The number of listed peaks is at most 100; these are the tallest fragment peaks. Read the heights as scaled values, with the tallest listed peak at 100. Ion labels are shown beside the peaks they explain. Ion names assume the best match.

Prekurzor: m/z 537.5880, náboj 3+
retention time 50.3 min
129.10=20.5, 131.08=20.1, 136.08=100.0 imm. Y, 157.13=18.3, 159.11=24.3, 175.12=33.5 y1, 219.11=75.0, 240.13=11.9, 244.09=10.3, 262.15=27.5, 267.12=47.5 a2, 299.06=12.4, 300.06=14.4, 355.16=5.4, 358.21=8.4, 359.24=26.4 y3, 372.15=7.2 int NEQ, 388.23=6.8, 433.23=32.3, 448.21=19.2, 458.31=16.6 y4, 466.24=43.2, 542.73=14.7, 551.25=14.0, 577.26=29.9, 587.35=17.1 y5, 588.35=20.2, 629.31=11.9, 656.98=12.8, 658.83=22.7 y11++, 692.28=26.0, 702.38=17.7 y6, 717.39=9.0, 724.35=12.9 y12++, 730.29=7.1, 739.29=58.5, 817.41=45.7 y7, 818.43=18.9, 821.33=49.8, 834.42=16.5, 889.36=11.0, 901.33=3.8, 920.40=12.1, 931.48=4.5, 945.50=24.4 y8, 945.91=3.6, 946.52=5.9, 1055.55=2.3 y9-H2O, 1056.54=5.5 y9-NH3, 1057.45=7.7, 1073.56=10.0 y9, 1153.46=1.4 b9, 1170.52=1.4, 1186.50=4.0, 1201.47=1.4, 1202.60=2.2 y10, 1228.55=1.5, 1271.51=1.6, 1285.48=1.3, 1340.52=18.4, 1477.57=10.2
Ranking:
1. YMNEQKDDEVAIR (confident, 99%)
PTMs: none
Chemical formula: C67H107N19O25S
Theoretical neutral mass: 1609.7406 Da
Mass error: +1.0 ppm
Bond coverage: 11 of 12
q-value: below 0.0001
Protein: NFX1-type zinc finger-containing protein 1 (ZNFX1, Q9P2E3)
Protein positions: 1603-1615
Taxon: Homo sapiens
Neutral mass: 1609.742 Da

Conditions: Organism of origin: Homo sapiens. Sample details: strain: MDA-MB-231; material: cell lysate; extract: RNA pull-down with biotinylated antisense probe, on-bead tryptic digest. Cleavage enzyme: trypsin. Acquisition details: instrument Orbitrap Exploris 480, fragmentation HCD.